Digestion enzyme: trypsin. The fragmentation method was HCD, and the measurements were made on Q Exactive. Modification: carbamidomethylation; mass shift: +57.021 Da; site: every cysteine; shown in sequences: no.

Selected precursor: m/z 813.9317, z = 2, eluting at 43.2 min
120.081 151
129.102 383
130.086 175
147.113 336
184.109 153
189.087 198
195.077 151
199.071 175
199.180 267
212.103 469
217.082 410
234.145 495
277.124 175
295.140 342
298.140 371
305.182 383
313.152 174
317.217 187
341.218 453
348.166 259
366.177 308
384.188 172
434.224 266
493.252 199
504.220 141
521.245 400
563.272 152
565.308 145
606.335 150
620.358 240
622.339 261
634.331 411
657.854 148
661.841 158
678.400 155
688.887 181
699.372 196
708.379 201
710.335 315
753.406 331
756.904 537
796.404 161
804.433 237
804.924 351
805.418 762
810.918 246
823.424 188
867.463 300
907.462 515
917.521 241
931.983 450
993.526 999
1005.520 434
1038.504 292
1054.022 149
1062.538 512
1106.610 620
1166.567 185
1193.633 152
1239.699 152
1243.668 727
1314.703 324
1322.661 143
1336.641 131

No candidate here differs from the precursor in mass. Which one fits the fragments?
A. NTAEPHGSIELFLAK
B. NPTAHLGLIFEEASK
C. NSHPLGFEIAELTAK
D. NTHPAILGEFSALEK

B.

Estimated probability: 99%
Fragment matches: 120.08 (imm. F); 129.10 (y1-H2O); 130.09 (y1-NH3); 147.11 (y1); 184.11 (a2); 195.08 (b2-NH3); 212.10 (b2); 234.15 (y2); 295.14 (b3-H2O); 305.18 (y3); 313.15 (b3); 366.18 (b4-H2O); 384.19 (b4); 434.22 (y4); 493.25 (a5); 504.22 (b5-NH3); 521.25 (b5); 563.27 (y5); 606.34 (a6); 622.34 (y11++); 634.33 (b6); 657.85 (y12++); 661.84 (b12++); 699.37 (y13-H2O++); 708.38 (y13++); 710.34 (y6); 756.90 (y14++); 804.43 (b8); 804.92 (precursor-H2O++); 805.42 (precursor-NH3++); 823.42 (y7); 917.52 (b9); 993.53 (y9); 1106.61 (y10); 1193.63 (b11); 1243.67 (y11); 1314.70 (y12); 1322.66 (b12)